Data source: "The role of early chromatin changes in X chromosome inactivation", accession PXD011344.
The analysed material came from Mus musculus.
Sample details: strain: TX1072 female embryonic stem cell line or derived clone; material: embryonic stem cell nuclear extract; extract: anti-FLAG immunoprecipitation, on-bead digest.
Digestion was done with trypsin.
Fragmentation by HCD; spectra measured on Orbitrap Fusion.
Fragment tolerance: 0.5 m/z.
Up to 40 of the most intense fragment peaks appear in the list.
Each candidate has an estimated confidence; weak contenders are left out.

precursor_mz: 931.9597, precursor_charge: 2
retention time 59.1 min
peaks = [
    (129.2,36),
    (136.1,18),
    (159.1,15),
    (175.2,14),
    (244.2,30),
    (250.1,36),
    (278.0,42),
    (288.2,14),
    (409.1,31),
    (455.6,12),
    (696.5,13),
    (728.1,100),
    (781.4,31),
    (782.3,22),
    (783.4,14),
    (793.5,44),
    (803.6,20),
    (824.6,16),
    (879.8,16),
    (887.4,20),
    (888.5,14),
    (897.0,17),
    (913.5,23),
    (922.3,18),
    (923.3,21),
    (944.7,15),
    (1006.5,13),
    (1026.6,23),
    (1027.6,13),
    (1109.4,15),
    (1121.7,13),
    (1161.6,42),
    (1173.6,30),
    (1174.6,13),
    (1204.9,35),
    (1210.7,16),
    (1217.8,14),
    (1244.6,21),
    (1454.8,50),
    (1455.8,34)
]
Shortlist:
* NYMPLAFSDKYSLGTR (0.99)
Elemental formula: C84H127N21O25S
Monoisotopic mass: 1861.9033 Da
Error: +0.8 ppm
Share of listed intensity explained: 53%
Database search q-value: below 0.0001
From protein: Isoform 2 of Dynactin subunit 4 (Dctn4, Q8CBY8-2)
Position in protein: 172-187
Organism: Mus musculus
Observed mass: 1861.905 Da
Residues whose order the peaks leave open: N1-Y2, P4-L5, S8-D9, Y11-T15
Interpreted peaks: 136.1 -> imm. Y | 175.2 -> y1 | 250.1 -> a2 | 278.0 -> b2 | 409.1 -> b3 | 696.5 -> y6 | 728.1 -> y13²⁺ | 793.5 -> y14²⁺ | 824.6 -> y7 | 923.3 -> parent-H2O²⁺ | 1026.6 -> y9 | 1027.6 -> y9 iso1 | 1173.6 -> y10 | 1174.6 -> y10 iso1 | 1244.6 -> y11 | 1454.8 -> y13 | 1455.8 -> y13 iso1